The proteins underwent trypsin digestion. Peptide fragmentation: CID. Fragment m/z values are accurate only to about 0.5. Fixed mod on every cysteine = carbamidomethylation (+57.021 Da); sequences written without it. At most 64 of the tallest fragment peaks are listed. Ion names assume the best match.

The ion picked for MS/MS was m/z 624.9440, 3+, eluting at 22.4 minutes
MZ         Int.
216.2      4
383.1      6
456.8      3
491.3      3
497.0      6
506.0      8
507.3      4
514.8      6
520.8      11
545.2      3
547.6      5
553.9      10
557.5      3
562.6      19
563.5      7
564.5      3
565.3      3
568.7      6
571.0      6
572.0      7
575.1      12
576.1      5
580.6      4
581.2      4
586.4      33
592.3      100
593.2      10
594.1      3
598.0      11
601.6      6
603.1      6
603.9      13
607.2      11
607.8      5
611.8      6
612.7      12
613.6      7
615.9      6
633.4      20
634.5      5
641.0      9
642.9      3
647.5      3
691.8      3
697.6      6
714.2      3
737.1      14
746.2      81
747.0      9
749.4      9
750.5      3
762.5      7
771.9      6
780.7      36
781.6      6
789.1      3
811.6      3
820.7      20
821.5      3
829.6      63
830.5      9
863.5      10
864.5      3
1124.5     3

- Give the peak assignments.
  y_4+	491.3
y_5+	562.6
y_6+	633.4
y_7+	762.5
y_11+	1124.5
y_12++	641.0
y_13++	697.6
y_14++	746.2
y_15++	829.6
b_2+	216.2
b_6+	749.4
y_14-H2O++	737.1
y_15-H3PO4++	780.7
y_15-H2O++	820.7
b_9-H3PO4++	456.8
b_10-H3PO4++	507.3
b_11-H3PO4++	572.0
b_12-H3PO4++	607.2
b_13-H3PO4++	642.9
y_8+ or b_8+	863.5
prec-H3PO4+++	592.3
y_5+ iso1	563.5
y_6+ iso1	634.5
b_6+ iso1	750.5

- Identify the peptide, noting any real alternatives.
  SQS(+79.97)PLRGGM(+15.99)TEAAQTDK
Conf.: high, 99%

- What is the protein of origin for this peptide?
  BAG family molecular chaperone regulator 3 (Bag3, Q9JLV1), residues 136 to 152.

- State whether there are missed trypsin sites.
  1 missed: after R6.